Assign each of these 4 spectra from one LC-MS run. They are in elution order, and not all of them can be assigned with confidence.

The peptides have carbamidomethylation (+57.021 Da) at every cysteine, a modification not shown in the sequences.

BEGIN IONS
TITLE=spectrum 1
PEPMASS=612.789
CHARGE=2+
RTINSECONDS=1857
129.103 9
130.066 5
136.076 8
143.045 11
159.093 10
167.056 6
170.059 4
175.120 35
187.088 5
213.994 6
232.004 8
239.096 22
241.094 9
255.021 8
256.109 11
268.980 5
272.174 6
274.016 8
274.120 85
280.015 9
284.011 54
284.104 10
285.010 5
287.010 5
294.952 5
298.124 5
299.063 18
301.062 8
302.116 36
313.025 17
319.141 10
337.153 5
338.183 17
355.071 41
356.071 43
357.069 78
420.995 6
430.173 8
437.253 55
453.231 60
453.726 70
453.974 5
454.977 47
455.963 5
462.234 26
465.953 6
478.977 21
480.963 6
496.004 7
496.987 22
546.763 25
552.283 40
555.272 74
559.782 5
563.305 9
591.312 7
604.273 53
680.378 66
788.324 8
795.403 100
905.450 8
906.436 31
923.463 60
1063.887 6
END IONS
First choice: N[+0.9840]WQDKDVYR
Est. probability: 0.99
Elemental formula: C54H77N15O18
Backbone bonds with an ion: 8 of 8
Source protein: Hyaluronidase-2 (HYAL2, Q12891)
Residues: 144-152
Matched peaks: 136.076 immonium Y | 159.093 immonium W | 175.120 y1 | 274.120 a2 | 284.104 b2-H2O | 302.116 b2 | 337.153 b5++ | 338.183 y2 | 430.173 b3 | 437.253 y3 | 453.231 y7-H2O++ | 453.726 y7-NH3++ | 462.234 y7++ | 546.763 y8-NH3++ | 552.283 y4 | 555.272 y8++ | 604.273 parent-NH3++ | 680.378 y5 | 788.324 b6 | 795.403 y6 | 905.450 y7-H2O | 906.436 y7-NH3 | 923.463 y7

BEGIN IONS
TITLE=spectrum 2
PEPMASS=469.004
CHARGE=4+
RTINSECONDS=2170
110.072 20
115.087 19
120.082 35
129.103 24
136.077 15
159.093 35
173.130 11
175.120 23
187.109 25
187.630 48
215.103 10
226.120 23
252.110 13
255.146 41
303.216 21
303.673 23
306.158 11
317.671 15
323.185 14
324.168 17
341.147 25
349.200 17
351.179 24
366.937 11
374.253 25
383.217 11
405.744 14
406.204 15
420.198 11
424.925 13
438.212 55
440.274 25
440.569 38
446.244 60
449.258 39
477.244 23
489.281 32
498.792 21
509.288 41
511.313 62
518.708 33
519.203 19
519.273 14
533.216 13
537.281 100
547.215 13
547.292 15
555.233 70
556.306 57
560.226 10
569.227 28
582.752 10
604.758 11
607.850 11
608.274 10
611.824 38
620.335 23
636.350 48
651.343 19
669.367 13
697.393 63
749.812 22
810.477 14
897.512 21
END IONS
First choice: SVHGGVPQN[+0.9840]VSLWAHRK
Est. probability: 0.98
Elemental formula: C83H129N27O23
Backbone bonds with an ion: 13 of 16
Source protein: Hyaluronidase-2 (HYAL2, Q12891)
Residues: 95-111
Matched peaks: 110.072 immonium H | 129.103 y1-H2O | 159.093 immonium W | 187.109 b2 | 215.103 internal-N[+0.9840]V | 226.120 internal-PQ | 252.110 internal-HGG | 303.216 y2 | 306.158 b3-H2O | 317.671 b7++ | 324.168 b3 | 341.147 internal-PQN[+0.9840] | 349.200 y5++ | 351.179 internal-VHGG | 405.744 y6++ | 420.198 b5-H2O | 438.212 b5 | 440.274 y3 | 446.244 y11+++ | 449.258 y7++ | 498.792 y8++ | 509.288 a6 | 511.313 y4 | 519.273 b6-H2O | 537.281 b6 | 556.306 y9++ | 611.824 y10-NH3++ | 620.335 y10++ | 697.393 y5 | 810.477 y6 | 897.512 y7

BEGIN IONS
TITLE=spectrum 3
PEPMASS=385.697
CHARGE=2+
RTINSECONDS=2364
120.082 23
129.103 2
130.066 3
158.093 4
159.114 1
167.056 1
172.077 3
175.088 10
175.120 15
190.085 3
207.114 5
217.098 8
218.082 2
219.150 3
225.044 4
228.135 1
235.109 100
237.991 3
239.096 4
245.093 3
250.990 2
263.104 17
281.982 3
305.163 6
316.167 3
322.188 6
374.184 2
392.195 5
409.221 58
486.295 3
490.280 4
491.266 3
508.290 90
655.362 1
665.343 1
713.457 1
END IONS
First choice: N[+0.9840]FVSFR
Est. probability: 0.99
Elemental formula: C36H51N9O10
Backbone bonds with an ion: 5 of 5
Source protein: Hyaluronidase-2 (HYAL2, Q12891)
Residues: 266-271
Matched peaks: 120.082 immonium F | 158.093 y1-NH3 | 175.120 y1 | 235.109 a2 | 245.093 b2-H2O | 263.104 b2 | 305.163 y2-NH3 | 322.188 y2 | 392.195 y3-NH3 | 409.221 y3 | 490.280 y4-H2O | 491.266 y4-NH3 | 508.290 y4 | 655.362 y5

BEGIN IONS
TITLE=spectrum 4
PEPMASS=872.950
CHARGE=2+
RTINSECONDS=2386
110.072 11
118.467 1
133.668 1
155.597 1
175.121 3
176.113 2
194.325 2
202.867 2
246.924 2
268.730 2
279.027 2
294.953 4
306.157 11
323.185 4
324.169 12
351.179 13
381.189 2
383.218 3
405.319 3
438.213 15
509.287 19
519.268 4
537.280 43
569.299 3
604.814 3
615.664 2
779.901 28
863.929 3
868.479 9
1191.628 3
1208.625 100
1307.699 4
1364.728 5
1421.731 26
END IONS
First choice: SVHGGVPQN[+0.9840]VSLWAHR
Est. probability: 0.75
Close rivals: SVHGGVPQ[+0.9840]NVSLWAHR (0.20)
The doubt is over which residue is modified.
Source protein: Hyaluronidase-2 (HYAL2, Q12891)
Residues: 95-110
Matched peaks (top candidate): 110.072 immonium H | 175.121 y1 | 306.157 b3-H2O | 324.169 b3 | 351.179 internal-VHGG | 381.189 b4 | 383.218 y3 | 438.213 b5 | 509.287 a6 | 519.268 b6-H2O | 537.280 b6 | 569.299 y4 | 604.814 y10++ | 779.901 y14++ | 868.479 y7 | 1208.625 y10 | 1307.699 y11 | 1364.728 y12 | 1421.731 y13

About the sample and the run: Sampled organism(s): Homo sapiens. The protease here was trypsin. Spectra were acquired by HCD fragmentation.